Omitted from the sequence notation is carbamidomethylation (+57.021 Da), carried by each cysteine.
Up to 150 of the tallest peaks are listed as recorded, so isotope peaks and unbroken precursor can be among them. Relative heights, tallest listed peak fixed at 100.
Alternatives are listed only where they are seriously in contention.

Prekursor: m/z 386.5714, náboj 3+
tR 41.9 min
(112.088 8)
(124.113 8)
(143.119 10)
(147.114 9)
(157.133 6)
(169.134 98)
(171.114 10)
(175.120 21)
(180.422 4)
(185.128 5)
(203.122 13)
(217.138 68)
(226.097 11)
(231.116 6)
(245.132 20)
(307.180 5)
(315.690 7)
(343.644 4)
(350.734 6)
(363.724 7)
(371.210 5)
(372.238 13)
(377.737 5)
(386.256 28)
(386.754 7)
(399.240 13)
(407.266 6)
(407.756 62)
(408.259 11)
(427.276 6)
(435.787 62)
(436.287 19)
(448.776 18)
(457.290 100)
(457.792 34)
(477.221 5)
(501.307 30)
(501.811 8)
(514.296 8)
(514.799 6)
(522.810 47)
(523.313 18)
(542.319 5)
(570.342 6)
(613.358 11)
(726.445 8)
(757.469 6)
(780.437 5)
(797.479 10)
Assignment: LMVALAK(carb)GRR 90%
Modified residues: carbamylation on K7
Formula: C49H92N18O12S
Calculated monoisotopic mass: 1156.6863 Da
Mass error: +5.3 ppm
Share of listed intensity explained: 61%
Neutral mass: 1156.692 Da
Ion assignments: 175.12 y(1), 372.24 y(6)^2, 407.76 y(7)^2, 457.29 y(8)^2, 522.81 y(9)^2, 245.13 b(2), 542.32 y(4)-NH3, 613.36 y(5)-NH3, 307.18 y(5)-NH3^2, 726.45 y(6)-NH3, 363.72 y(6)-NH3^2, 797.48 y(7)-NH3, 399.24 y(7)-NH3^2, 448.78 y(8)-NH3^2, 514.30 y(9)-NH3^2, 217.14 a(2), 143.12 internal VA-CO, 157.13 internal AL-CO, 171.11 internal VA, 185.13 internal AL, 203.12 internal MV-CO, 231.12 internal MV, 112.09 immonium R-NH3, 408.26 y(7)^2 isotope, 457.79 y(8)^2 isotope, 514.80 y(9)-NH3^2 isotope, 523.31 y(9)^2 isotope

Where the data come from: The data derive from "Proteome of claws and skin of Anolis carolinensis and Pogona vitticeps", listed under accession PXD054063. The study covers Anolis carolinensis and Pogona vitticeps. The study tests whether genes linked to claws (hair keratin homologs and epidermal differentiation complex genes EDYM1 and EDCCs) are expressed as proteins in lizard claws. Claws or claw-bearing toes and skin of the green anole and bearded dragon were compared by shotgun proteomics. Conditions of this sample: material: back skin. The enzyme used for digestion was trypsin. MS/MS on Orbitrap Exploris 480, fragmentation by HCD.